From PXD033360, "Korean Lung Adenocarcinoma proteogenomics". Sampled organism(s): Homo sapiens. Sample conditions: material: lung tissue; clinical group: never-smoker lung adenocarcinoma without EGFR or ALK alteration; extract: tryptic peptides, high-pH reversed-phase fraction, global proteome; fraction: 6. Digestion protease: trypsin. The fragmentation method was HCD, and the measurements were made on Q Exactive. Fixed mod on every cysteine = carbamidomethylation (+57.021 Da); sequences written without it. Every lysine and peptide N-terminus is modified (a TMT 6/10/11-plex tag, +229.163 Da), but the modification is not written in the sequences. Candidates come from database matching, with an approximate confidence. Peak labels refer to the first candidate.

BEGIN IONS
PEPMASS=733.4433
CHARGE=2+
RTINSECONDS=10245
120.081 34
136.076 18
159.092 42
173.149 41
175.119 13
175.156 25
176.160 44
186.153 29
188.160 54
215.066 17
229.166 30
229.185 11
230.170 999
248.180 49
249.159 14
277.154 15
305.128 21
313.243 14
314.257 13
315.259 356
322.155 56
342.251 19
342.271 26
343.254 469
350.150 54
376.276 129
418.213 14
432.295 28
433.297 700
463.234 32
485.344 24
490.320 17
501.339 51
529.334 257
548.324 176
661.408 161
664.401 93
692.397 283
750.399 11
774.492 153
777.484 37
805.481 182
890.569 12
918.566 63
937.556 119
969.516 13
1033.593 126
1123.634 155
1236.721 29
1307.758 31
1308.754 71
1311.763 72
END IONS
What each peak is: 376.276 (y1), 433.297 (y2), 548.324 (y3), 661.408 (y4), 774.492 (y5), 937.556 (y6), 1123.634 (y7), 343.254 (b1), 529.334 (b2), 692.397 (b3), 805.481 (b4), 918.566 (b5), 1033.593 (b6), 315.259 (a1), 501.339 (a2), 664.401 (a3), 777.484 (a4), 890.569 (a5), 249.159 (int YL-CO), 277.154 (int YL), 322.155 (int WY-CO), 350.150 (int WY), 463.234 (int WYL), 136.076 (imm. Y), 159.092 (imm. W), 230.170 (cleaved tag)
Best match: IWYLLDGK (very strong)
PTMs: only the fixed ones | Mass error: -1.8 ppm | Explained intensity: 86% | Bond coverage: 7 of 7 | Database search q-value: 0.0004 | Precursor neutral mass: 1464.872 Da | Order taken from the database: none